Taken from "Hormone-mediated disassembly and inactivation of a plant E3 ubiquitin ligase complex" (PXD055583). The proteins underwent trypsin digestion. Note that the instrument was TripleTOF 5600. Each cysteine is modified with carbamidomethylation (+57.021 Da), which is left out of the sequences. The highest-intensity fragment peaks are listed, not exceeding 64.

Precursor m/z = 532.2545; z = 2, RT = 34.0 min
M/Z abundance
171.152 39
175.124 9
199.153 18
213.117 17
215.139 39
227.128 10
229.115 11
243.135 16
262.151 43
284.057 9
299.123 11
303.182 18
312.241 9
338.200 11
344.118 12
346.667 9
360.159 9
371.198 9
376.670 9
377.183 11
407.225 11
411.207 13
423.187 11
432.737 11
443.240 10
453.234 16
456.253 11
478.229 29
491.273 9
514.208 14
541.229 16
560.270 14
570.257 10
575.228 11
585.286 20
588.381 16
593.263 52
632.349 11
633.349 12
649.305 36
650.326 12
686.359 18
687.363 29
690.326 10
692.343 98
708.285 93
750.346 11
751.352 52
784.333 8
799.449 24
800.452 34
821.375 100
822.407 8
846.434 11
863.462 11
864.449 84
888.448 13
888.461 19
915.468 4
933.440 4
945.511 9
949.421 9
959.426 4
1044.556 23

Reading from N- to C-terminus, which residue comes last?
The residue is arginine (R).

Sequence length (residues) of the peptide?
A total of 9 residues.

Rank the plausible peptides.
ELLDDTDSR
Probability: 99%

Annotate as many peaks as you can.
262.15 (y2) | 377.18 (y3) | 478.23 (y4) | 593.26 (y5) | 708.29 (y6) | 821.38 (y7) | 243.14 (b2) | 360.16 (y3-NH3) | 453.23 (b4-H2O) | 784.33 (b7-H2O) | 215.14 (a2)

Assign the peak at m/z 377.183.
mz=377.183; ion=y3; description=the last 3 residues (DSR), charge 1+

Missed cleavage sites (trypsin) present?
There are none.

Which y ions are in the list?
y2, y3, y4, y5, y6 and y7.